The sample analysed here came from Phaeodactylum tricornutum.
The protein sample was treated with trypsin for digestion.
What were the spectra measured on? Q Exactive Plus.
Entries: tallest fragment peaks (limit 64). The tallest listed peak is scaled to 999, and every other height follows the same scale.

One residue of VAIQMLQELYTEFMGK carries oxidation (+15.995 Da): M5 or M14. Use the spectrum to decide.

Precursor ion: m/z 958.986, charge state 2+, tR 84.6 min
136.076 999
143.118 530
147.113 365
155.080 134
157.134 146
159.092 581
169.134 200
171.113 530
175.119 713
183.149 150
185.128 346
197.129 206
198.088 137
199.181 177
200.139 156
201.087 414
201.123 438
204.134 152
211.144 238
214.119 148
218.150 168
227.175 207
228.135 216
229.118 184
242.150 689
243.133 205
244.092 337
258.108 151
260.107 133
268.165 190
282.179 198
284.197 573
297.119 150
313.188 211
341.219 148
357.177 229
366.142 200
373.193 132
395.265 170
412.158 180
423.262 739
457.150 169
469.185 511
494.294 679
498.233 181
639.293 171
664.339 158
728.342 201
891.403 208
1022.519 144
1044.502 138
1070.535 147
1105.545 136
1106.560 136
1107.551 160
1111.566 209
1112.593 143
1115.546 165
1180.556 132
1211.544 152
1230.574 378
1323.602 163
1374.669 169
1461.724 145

The evidence from y4 at 498.233, y6 at 728.342 and y7 at 891.403 fits M14 and not M5. Answer: M14 (VAIQMLQELYTEFM[Oxidation]GK).

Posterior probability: 0.90
Ion assignments:
ion	m/z
y1	147.113
y2	204.134
y4	498.233
y6	728.342
y7	891.403
y11	1374.669
b2	171.113
b3	284.197
a2	143.118
int(AIQ)	313.188
int(IQM)	373.193
Imm-Y	136.076